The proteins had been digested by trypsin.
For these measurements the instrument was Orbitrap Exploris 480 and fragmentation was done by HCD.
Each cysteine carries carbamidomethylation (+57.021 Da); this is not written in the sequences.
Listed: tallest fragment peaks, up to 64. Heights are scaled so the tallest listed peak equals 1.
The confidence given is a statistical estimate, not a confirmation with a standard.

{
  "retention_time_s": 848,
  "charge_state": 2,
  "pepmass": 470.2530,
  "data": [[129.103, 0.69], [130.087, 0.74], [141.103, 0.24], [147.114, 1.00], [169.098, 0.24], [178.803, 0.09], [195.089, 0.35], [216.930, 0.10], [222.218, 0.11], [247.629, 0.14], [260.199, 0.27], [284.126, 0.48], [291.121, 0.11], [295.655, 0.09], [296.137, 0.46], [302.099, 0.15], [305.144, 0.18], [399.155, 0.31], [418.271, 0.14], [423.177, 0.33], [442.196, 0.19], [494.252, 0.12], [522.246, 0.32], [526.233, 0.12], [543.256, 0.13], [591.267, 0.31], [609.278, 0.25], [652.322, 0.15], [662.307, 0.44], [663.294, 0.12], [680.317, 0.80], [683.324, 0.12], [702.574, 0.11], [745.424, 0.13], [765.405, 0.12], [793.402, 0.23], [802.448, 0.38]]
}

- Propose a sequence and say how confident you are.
  HGNNVSAIK (0.99)

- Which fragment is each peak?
  129.103 is y1-H2O, 130.087 is y1-NH3, 147.114 is y1, 195.089 is b2, 260.199 is y2, 291.121 is b3-H2O, 296.137 is b6-H2O^2+, 305.144 is b6^2+, 418.271 is y4, 423.177 is b4, 494.252 is a5, 522.246 is b5, 591.267 is b6-H2O, 609.278 is b6, 652.322 is a7, 662.307 is b7-H2O, 663.294 is b7-NH3, 680.317 is b7, 745.424 is y7, 765.405 is a8, 793.402 is b8, 802.448 is y8

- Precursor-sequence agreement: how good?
  Error -2.1 ppm vs. calculated m/z 470.2540.

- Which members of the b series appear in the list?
  b2, b4, b5, b6, b7 and b8.

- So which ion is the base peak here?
  Identity of m/z 147.114: y1 - the last residue (K), charge 1+.